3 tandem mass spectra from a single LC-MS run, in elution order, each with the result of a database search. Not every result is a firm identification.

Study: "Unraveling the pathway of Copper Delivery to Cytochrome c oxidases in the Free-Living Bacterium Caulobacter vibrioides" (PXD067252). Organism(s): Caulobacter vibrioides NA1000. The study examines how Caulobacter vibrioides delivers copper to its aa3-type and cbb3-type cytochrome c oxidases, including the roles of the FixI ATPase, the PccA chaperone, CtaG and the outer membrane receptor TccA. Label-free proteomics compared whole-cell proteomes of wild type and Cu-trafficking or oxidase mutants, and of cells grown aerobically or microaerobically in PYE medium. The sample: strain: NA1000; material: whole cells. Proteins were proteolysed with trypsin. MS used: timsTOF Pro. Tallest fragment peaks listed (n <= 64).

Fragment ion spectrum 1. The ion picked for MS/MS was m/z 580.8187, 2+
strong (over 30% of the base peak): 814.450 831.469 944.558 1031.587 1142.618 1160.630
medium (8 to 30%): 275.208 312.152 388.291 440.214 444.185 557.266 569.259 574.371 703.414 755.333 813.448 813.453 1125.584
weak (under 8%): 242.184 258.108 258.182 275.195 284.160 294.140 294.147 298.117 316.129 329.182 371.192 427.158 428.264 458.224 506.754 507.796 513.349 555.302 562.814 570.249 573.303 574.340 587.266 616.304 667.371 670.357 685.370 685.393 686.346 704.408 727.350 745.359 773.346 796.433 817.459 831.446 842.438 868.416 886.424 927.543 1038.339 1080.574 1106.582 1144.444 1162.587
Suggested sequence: ESIQEWLKK
Match confidence: 99%
Other candidates: nothing close
Formula: C53H85N13O16
Share of listed intensity explained: 64%
Species: Caulobacter vibrioides
Residues whose order the peaks leave open: none
Marked peaks:
int(LK): 242.184
int(QE): 258.108
y2-NH3: 258.182
y2: 275.208
int(EW-H2O): 298.117
b3-H2O: 312.152
int(EW): 316.129
int(SIQ): 329.182
int(IQE): 371.192
y3: 388.291
int(WLK): 428.264
b4-H2O: 440.214
int(QEW): 444.185
b4: 458.224
b5-H2O: 569.259
y4: 574.371
b5: 587.266
y5: 703.414
b6-H2O: 755.333
b6: 773.346
y6-H2O: 813.453
y6-NH3: 814.450
y6: 831.469
b7-H2O: 868.416
b7: 886.424
y7: 944.558
y8: 1031.587
p: 1160.630

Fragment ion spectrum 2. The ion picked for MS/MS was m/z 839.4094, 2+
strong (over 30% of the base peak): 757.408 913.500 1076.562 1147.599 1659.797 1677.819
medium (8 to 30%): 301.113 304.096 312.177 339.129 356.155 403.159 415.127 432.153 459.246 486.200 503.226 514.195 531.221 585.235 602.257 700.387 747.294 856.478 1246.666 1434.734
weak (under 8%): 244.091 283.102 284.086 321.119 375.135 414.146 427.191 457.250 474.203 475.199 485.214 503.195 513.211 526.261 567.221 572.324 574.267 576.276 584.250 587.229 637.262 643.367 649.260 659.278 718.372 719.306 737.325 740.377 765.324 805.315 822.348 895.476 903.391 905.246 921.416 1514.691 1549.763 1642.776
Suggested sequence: QDGMVAYGVGGALFHR
Match confidence: 99%
Other candidates: nothing close
Formula: C74H112N22O21S
Share of listed intensity explained: 76%
Species: Caulobacter vibrioides
Residues whose order the peaks leave open: H15-R16
Marked peaks:
b2: 244.091
b3-H2O: 283.102
b3-NH3: 284.086
b3: 301.113
int(DGM): 304.096
y2: 312.177
b4-H2O: 414.146
b4-NH3: 415.127
b4: 432.153
y9++: 457.250
y3: 459.246
a5: 503.226
b5-H2O: 513.211
b5-NH3: 514.195
b5: 531.221
y4: 572.324
a6: 574.267
b6-H2O: 584.250
b6-NH3: 585.235
b6: 602.257
y5: 643.367
y6: 700.387
a7: 737.325
y7-NH3: 740.377
y7: 757.408
b7: 765.324
b8-NH3: 805.315
b8: 822.348
y8: 856.478
y9: 913.500
b9: 921.416
y10: 1076.562
y11: 1147.599
y12: 1246.666
y14: 1434.734
y15: 1549.763
p: 1677.819

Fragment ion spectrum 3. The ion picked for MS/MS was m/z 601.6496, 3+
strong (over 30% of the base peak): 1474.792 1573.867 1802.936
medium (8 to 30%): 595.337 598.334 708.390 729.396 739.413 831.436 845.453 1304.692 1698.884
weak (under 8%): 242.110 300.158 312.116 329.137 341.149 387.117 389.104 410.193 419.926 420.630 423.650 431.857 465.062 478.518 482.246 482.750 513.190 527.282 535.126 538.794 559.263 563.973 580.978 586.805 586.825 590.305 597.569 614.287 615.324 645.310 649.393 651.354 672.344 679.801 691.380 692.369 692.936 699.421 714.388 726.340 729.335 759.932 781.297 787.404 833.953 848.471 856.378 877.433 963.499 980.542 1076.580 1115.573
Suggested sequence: NN[Deamidated]VGLDLLDHLTHNVK
Match confidence: 55%
Other candidates: N[Deamidated]NVGLDLLDHLTHNVK (40%)
The fragments leave the site open.
Species: Caulobacter vibrioides
Marked peaks, assuming the first:
b3-NH3: 312.116
y9++: 538.794
y10-NH3++: 586.825
y10++: 595.337
y5: 598.334
y13-NH3++: 729.396
y7: 848.471
y8: 963.499
y9: 1076.580
y11: 1304.692
y13: 1474.792
y14: 1573.867
p: 1802.936